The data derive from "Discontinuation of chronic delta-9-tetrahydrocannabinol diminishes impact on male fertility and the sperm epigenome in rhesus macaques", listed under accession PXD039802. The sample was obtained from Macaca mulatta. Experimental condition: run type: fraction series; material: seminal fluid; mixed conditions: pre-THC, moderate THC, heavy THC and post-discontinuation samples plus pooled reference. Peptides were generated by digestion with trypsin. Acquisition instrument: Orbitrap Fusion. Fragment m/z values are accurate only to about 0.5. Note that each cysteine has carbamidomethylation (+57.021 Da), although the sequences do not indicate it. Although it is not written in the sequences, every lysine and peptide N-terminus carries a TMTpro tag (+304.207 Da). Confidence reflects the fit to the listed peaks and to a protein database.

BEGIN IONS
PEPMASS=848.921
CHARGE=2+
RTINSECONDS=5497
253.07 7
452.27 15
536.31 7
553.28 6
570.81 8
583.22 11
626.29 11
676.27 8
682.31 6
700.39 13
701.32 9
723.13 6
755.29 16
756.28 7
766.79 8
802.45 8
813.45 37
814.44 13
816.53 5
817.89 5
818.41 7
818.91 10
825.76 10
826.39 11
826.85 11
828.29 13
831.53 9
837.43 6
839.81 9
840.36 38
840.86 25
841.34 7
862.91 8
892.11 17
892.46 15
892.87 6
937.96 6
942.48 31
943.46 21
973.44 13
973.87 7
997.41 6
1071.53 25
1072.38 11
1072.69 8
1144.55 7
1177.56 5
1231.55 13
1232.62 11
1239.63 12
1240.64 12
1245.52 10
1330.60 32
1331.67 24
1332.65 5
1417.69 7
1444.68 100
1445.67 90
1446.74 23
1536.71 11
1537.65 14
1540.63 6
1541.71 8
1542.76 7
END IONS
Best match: FTFIEECVNPH (near certain, 99%)
Molecular formula: C71[13C]7H114N16[15N]2O22S; Theoretical neutral mass: 1695.8251 Da; Intensity explained: 64%; Bonds covered: 10 of 10; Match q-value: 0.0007; Precursor neutral mass: 1695.827 Da; Peptide ends: one end was not made by the enzyme; Order not shown by the fragments: none
Peak assignments: 1444.68 [b9], 1445.67 [b9 iso1], 840.36 [precursor-H2O^2], 813.45 [b4], 1330.60 [b8], 942.48 [b5], 840.86 [precursor-NH3^2], 1071.53 [b6], 1331.67 [b8 iso1], 943.46 [b5 iso1], 755.29 [y6], 452.27 [b1], 700.39 [b3], 1231.55 [b7], 814.44 [b4 iso1], 1072.38 [b6 iso1], 626.29 [y5], 1232.62 [b7 iso1], 1245.52 [y10], 1541.71 [b10], 536.31 [b2-NH3], 1144.55 [y9], 1542.76 [b10 iso1], 253.07 [y2], 756.28 [y6 iso1], 997.41 [y8], 682.31 [b3-H2O], 553.28 [b2]